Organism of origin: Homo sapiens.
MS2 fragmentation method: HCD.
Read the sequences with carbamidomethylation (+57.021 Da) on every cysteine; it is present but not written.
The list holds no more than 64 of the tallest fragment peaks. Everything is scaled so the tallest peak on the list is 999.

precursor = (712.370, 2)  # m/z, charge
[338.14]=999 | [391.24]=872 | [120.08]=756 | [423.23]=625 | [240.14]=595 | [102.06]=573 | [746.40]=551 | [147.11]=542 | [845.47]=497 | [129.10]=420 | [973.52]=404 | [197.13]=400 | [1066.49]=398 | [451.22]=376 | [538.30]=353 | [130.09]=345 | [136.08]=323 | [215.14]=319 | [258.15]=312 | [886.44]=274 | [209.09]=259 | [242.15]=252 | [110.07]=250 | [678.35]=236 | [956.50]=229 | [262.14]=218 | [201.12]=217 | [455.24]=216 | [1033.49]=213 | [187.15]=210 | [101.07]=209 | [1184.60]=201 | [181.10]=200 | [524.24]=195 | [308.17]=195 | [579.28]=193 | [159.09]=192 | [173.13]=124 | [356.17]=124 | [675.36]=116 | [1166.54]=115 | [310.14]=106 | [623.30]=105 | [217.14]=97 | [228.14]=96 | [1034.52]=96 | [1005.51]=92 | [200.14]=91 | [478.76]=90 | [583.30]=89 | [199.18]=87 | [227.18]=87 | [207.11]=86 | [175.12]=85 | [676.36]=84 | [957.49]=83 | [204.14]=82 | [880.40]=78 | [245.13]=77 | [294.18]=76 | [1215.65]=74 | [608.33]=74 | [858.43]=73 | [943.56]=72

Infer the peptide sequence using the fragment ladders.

Since the precursor at m/z 712.370 has charge 2+, its neutral mass is 1422.725 Da.

The y series is read from the C-terminus and starts from water plus a proton (19.018):
y1 147.11: +128.09 = K
y2 294.18: +147.07 = F
y3 391.24: +97.06 = P
y4 538.30: +147.06 = F
y5 675.36: +137.06 = H
y6 746.40: +71.04 = A
y7 845.47: +99.07 = V
y8 973.52: +128.05 = Q
y10 1215.65: +242.13 = possibly E + L/I, or K + N
MH+ minus the last y ion: 208.08 = possibly A + H

b ladder (N-terminus first), start = proton (1.007):
b2 209.09: +208.08 = possibly A + H
b3 338.14: +129.05 = E
b4 451.22: +113.08 = L/I
b5 579.28: +128.06 = Q
b6 678.35: +99.07 = V
b8 886.44: +208.09 = possibly A + H

These singly charged ions give only part of the sequence: (208.08 Da)ELQVAHFPFK. L is written for L/I.

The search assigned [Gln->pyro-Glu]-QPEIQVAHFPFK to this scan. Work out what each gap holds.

- [Gln->pyro-Glu]-QP: calculated 208.085, observed 208.08
Total: 1422.730 Da calculated, 1422.725 Da from the precursor.

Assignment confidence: firm
Annotation:
101.07: immonium Q
102.06: immonium E
110.07: immonium H
120.08: immonium F
129.10: y1-18
130.09: y1-17
147.11: y1
181.10: a2
200.14: QV-28 internal
209.09: b2
217.14: FP-28 internal
228.14: QV internal
242.15: IQ internal
245.13: FP internal
294.18: y2
308.17: VAH internal
310.14: a3
338.14: b3
356.17: AHF internal
391.24: y3
423.23: a4
451.22: b4
455.24: VAHF internal
478.76: y8-17^2
538.30: y4
579.28: b5
608.33: y10^2
675.36: y5
678.35: b6
746.40: y6
845.47: y7
886.44: b8
956.50: y8-17
973.52: y8
1215.65: y10